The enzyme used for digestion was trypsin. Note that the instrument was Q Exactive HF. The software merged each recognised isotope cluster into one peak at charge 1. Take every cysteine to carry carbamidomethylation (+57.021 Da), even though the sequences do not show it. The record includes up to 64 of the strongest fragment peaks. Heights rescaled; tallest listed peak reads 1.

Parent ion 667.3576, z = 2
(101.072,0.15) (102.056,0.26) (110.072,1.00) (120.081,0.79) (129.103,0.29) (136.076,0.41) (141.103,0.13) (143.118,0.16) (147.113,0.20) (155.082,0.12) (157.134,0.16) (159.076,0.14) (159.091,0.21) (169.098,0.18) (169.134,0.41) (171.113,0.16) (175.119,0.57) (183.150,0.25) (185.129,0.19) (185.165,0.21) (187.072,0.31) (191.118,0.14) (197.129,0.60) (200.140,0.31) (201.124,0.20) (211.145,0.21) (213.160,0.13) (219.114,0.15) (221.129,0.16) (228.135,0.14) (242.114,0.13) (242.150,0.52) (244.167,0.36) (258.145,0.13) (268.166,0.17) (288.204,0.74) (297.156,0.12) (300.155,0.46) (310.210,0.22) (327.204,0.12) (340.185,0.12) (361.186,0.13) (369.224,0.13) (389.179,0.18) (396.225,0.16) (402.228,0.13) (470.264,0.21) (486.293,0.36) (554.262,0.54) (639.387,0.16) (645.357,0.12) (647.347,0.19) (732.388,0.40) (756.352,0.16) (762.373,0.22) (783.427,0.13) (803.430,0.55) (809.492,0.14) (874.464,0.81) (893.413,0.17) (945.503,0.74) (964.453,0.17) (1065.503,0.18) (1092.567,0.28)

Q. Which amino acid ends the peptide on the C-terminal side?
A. R = arginine.

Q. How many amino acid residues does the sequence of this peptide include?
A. Number of residues: 13.

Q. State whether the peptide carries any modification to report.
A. No, none.

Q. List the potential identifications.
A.
#1 AGLFAAASEIDLR (very high)

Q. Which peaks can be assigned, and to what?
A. 101.07 a2, 102.06 immonium E, 120.08 immonium F, 175.12 y1, 242.15 b3, 288.20 y2, 361.19 FAAA internal, 645.36 y5, 732.39 y6, 803.43 y7, 874.46 y8, 945.50 y9, 1092.57 y10

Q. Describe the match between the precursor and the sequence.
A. The mass error is -2.3 ppm, as the calculated m/z is 667.3592.

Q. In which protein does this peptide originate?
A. Transcriptional regulator, TetR family (SRIMR7_21650, A0ABY3Z365), residues 89 to 101.

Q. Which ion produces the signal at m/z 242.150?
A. The peak at m/z 242.150 is the ion b3, which here means the first 3 residues (AGL), charge 1+.

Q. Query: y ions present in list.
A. y1, y2, y5, y6, y7, y8, y9 and y10.